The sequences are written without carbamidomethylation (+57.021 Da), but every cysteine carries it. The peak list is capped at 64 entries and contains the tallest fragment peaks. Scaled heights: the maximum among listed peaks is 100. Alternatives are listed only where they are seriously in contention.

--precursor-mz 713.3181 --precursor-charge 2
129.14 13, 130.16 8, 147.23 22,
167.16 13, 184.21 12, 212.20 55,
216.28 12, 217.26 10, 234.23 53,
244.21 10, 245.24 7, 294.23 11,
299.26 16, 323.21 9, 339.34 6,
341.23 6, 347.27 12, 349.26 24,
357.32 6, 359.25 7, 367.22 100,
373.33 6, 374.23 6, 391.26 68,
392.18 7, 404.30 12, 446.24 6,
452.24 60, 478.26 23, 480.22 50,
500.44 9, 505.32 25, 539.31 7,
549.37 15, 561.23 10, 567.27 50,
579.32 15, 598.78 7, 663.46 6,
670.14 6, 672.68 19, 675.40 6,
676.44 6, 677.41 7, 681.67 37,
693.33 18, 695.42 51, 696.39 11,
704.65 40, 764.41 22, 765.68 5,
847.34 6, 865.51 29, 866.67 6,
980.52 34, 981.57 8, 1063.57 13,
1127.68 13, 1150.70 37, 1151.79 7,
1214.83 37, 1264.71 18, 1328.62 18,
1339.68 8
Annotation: 129.14: y1-H2O; 147.23: y1; 184.21: a2; 212.20: b2; 294.23: y2; 299.26: b3; 347.27: y6 2+; 373.33: y3-H2O; 391.26: y3; 392.18: y3 M+1; 446.24: b4; 478.26: y4; 561.23: b5; 579.32: y5; 598.78: y11-H2O 2+; 675.40: y6-H2O; 676.44: y6-NH3; 693.33: y6; 704.65: prec-H2O 2+; 764.41: y7; 847.34: b8; 865.51: y8; 866.67: y8 M+1; 980.52: y9; 981.57: y9 M+1; 1127.68: y10; 1214.83: y11; 1328.62: y12
Interpretation: PNSM(+15.99)DTANTSPFK
Assignment confidence: 0.99
PTMs: oxidation on M4 | Calculated mass: 1424.6242 Da | Intensity explained: 42% | Bonds covered: 12 of 12 | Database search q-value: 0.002 | Order taken from the database: none

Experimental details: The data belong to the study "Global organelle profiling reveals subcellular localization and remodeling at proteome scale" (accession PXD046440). Species listed for the study: Homo sapiens and Human coronavirus OC43. Sample conditions: strain: HEK293; material: cells. Digestion protease: trypsin. Acquisition: HCD on Orbitrap Fusion Lumos. Fragment masses are of low resolution, good to about 0.5 m/z.